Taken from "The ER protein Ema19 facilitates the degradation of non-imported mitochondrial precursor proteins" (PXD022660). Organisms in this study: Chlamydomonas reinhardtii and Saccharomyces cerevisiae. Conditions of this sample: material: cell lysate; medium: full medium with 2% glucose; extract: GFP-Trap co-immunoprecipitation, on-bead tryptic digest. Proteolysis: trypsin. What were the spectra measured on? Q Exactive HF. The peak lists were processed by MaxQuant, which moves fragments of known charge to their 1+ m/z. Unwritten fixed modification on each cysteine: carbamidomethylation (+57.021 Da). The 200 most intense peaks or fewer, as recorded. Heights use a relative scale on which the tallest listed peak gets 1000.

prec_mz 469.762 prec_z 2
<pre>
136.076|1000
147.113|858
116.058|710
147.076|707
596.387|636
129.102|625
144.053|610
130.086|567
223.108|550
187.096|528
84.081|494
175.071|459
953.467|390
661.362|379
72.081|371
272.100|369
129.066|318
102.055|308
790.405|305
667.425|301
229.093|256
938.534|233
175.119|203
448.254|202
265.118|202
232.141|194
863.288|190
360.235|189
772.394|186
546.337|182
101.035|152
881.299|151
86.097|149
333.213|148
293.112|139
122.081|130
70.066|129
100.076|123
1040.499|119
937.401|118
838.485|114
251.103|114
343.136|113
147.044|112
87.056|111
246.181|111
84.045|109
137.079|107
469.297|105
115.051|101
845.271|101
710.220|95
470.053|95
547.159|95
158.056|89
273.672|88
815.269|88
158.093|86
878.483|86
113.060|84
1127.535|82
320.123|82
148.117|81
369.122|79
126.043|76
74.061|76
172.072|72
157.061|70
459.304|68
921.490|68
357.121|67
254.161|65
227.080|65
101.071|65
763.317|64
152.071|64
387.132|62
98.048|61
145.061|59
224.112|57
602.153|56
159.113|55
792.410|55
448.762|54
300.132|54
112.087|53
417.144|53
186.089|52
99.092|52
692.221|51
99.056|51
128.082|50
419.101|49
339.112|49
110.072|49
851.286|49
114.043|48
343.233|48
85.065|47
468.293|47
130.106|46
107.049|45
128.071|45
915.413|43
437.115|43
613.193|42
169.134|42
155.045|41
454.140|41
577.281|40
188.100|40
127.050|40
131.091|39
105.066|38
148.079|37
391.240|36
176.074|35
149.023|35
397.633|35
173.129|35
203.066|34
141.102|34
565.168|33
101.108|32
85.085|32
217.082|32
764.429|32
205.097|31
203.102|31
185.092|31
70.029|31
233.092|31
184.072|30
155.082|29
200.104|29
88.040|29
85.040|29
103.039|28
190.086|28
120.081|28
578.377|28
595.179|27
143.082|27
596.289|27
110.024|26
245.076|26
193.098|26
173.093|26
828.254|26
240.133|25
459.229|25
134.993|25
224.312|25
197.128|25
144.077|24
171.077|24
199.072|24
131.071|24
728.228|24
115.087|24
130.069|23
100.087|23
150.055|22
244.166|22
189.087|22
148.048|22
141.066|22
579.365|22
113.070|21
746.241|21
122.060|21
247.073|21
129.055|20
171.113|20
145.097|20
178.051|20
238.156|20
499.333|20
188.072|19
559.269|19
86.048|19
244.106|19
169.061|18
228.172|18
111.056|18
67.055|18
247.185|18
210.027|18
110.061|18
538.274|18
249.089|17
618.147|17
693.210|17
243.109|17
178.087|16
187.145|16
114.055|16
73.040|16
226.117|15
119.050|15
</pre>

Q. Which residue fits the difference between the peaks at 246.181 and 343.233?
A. With a residue mass of 97.053, proline (P) matches the gap of 97.052.

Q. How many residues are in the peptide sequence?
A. 9 residues.

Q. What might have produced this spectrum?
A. [Carbamyl]-GGNAPRPVK
Reliability: 0.90
Runners-up: none close

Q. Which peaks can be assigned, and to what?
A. 147.113 is y1; 596.387 is y5; 129.102 is y1-H2O; 130.086 is y1-NH3; 84.081 is Imm-K-NH3; 72.081 is Imm-V; 272.100 is b3; 667.425 is y6; 101.035 is b1; 70.066 is Imm-P; 838.485 is y8; 343.136 is b4; 87.056 is Imm-N; 246.181 is y2; 158.056 is b2; 148.117 is y1 iso1; 792.410 is b8; 112.087 is Imm-R-NH3; 343.233 is y3; 130.106 is y1-H2O iso1; 131.091 is y1-NH3 iso1; 391.240 is y7^2+; 101.108 is Imm-K; 85.085 is Imm-K-NH3 iso1; 596.289 is b6; 579.365 is y5-NH3; 499.333 is y4; 244.106 is a3; 228.172 is y2-H2O; 247.185 is y2 iso1; 243.109 is internal GNA; 73.040 is a1

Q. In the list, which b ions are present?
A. b1, b2, b3, b4, b6 and b8.

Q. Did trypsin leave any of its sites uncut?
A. The peptide contains none.

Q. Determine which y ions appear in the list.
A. y1, y2, y3, y4, y5, y6, y7 and y8.

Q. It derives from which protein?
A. RNA annealing protein YRA1 (YRA1, Q12159, Saccharomyces cerevisiae), residues 178 to 186.